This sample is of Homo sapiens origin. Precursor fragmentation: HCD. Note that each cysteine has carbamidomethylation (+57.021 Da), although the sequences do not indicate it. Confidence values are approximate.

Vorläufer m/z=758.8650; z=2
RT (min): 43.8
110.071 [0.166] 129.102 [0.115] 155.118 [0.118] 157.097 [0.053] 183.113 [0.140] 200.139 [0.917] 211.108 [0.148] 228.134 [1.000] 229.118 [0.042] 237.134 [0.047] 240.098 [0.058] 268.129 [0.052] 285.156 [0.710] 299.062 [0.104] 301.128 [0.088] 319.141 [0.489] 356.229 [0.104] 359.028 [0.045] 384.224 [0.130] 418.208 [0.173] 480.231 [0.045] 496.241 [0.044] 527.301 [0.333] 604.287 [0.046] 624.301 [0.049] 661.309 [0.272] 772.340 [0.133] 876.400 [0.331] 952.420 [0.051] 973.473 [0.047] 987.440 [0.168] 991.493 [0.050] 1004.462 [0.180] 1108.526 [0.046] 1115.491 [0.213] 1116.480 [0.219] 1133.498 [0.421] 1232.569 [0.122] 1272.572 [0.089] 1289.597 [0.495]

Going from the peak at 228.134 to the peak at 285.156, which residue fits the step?
The residue matching the gap of 57.022 is glycine (G), residue mass 57.021.

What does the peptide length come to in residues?
Its length is 13 residues.

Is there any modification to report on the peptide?
Yes: deamidation on Q5.

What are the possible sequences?
1. NLGVQ[+0.9840]QSQGWVHY 0.99

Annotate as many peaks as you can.
110.071: imm H | 129.102: internal GV-CO | 157.097: internal GV | 200.139: a2 | 211.108: b2-NH3 | 228.134: b2 | 229.118: internal VQ[+0.9840] | 237.134: internal VH | 268.129: b3-NH3 | 285.156: b3 | 301.128: y2-H2O | 319.141: y2 | 356.229: a4 | 384.224: b4 | 418.208: y3 | 496.241: b5-NH3 | 604.287: y4 | 624.301: b6-NH3 | 661.309: y5 | 772.340: y6-NH3 | 876.400: y7 | 987.440: y8-NH3 | 1004.462: y8 | 1115.491: y9-H2O | 1116.480: y9-NH3 | 1133.498: y9 | 1232.569: y10 | 1272.572: y11-NH3 | 1289.597: y11

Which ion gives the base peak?
The ion observed at m/z 228.134 is b2. It represents the first 2 residues (NL), charge 1+.